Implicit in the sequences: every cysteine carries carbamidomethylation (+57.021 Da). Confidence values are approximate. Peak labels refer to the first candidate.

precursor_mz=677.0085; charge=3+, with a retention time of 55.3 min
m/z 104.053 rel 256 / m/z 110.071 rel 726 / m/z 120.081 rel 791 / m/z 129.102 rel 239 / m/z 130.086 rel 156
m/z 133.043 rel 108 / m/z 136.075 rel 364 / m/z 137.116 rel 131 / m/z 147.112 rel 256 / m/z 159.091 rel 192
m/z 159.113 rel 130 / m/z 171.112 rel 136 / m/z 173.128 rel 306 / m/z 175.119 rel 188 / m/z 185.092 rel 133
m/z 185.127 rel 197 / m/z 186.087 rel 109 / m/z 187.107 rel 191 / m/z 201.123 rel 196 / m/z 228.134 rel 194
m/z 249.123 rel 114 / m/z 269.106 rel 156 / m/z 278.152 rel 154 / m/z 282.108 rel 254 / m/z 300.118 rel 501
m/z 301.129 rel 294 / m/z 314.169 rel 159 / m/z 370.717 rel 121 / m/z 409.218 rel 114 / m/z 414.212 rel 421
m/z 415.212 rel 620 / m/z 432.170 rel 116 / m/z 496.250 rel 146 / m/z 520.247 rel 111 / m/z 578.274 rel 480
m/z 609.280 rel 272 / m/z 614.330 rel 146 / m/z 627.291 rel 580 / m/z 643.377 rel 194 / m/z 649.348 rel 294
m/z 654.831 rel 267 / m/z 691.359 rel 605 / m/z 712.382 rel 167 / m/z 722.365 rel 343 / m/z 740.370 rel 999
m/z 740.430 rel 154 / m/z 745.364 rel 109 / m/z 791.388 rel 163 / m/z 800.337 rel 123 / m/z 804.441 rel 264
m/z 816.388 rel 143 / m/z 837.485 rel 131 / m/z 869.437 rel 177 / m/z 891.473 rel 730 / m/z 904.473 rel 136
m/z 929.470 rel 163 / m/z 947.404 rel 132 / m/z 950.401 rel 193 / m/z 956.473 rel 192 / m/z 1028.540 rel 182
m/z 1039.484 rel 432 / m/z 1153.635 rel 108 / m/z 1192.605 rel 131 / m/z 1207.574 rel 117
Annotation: 147.112: y1, 278.152: y2, 415.212: y3, 578.274: y4, 691.359: y5, 804.441: y6, 891.473: y7, 1192.605: y10, 185.127: b2, 409.218: b4, 496.250: b5, 627.291: b6, 740.370: b7, 1039.484: b10, 520.247: b10++, 129.102: y1-H2O, 130.086: y1-NH3, 609.280: b6-H2O, 722.365: b7-H2O, 1207.574: b12-H2O, 712.382: a7, 159.113: VS-CO internal, 173.128: SI-CO internal, 185.092: PS internal, 187.107: VS internal, 201.123: SI internal, 269.106: HM internal, 282.108: PSD-H2O internal, 300.118: PSD internal, 301.129: YH internal, 414.212: LYH internal, 432.170: YHM internal, 104.053: immonium M, 110.071: immonium H, 136.075: immonium Y
Ranked matches:
1. LASHSMLPSDVSILYHMK (confident)
Calculated monoisotopic mass: 2028.0173 Da; Precursor mass error: -6.7 ppm; Bond coverage: 14 of 17; Protein match: Glutamate-rich protein 1 (ERICH1, Q86X53); Species: Homo sapiens; Observed mass: 2028.004 Da

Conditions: This one is from Homo sapiens. Experimental condition: strain: HEK293; material: cells; extract: total proteome; method: SILAC labelling; fraction: 04. Peptides were generated by digestion with trypsin. Method used for fragmentation: HCD.